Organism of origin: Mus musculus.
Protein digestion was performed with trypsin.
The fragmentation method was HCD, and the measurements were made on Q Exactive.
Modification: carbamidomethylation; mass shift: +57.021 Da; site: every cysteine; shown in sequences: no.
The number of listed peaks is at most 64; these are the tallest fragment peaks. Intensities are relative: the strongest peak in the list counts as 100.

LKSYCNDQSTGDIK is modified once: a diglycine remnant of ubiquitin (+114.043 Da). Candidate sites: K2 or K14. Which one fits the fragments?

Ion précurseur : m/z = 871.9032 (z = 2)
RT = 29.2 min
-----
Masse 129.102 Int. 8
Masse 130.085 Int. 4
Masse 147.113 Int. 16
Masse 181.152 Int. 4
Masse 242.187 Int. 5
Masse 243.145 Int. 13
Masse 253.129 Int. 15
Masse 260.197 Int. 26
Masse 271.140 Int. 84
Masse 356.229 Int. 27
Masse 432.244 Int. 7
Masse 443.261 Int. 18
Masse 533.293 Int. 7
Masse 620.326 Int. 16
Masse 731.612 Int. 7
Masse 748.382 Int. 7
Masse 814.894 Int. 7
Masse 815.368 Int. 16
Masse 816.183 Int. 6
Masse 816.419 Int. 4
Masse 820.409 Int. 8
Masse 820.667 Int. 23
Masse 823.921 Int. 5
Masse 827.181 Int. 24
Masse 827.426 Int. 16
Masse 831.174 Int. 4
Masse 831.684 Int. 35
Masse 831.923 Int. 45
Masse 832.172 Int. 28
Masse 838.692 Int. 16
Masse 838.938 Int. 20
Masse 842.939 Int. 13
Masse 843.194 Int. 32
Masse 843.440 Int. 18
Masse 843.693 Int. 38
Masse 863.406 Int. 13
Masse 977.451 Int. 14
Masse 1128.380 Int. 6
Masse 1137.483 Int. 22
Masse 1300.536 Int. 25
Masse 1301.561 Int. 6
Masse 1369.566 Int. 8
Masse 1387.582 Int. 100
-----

ion(s): y2 at 260.197, b2 at 356.229 and y12 at 1387.582 | fits: K2 | does not fit: K14. The modification is located at K2, i.e. LK[GG]SYCNDQSTGDIK.

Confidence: very high, 99%
Peak annotations: y12 (1387.582), b2 (356.229), y2 (260.197), y11 (1300.536), y10 (1137.483), b3 (443.261), y1 (147.113), y6 (620.326), y13^2 (815.368), y9 (977.451), y8 (863.406), y1-H2O (129.102), y12-H2O (1369.566), y5 (533.293), y7 (748.382), y4 (432.244), y2-H2O (242.187), y1-NH3 (130.085)